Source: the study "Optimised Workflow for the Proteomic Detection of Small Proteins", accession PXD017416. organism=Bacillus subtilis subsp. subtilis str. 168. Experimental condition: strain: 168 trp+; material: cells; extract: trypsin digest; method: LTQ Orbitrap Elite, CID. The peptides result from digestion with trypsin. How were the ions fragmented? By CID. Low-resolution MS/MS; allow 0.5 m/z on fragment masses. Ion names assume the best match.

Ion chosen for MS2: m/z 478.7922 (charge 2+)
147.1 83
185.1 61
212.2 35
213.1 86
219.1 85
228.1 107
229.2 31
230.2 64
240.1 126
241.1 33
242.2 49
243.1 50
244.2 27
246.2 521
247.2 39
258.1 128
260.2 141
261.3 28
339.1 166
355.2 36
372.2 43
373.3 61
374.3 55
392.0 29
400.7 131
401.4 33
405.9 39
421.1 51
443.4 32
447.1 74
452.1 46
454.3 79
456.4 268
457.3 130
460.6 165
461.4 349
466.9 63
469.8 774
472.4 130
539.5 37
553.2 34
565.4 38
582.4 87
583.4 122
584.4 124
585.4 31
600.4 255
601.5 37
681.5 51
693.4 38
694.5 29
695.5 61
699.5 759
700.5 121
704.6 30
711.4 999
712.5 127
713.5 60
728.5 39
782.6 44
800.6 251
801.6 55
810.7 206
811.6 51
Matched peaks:
147.1 y1
246.2 y2
472.4 y4
600.4 y5
699.5 y6
800.6 y7
400.7 y7^2
258.1 b2
582.4 b5
711.4 b6
810.7 b7
454.3 y4-H2O
583.4 y5-NH3
681.5 y6-H2O
240.1 b2-H2O
339.1 b3-H2O
565.4 b5-NH3
693.4 b6-H2O
230.2 a2
469.8 precursor-H2O^2
601.5 y5+i
700.5 y6+i
712.5 b6+i
801.6 y7+i
811.6 b7+i
Peptide matches:
1. [Carbamidomethyl]-VTVKPEVK - probable
PTMs: carbamidomethylation on the N-terminus
Elemental formula: C43H77N11O13
Monoisotopic mass: 955.5702 Da
Mass error: -0.4 ppm
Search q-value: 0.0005
Neutral mass: 955.570 Da
Order not fixed by the main ion series: none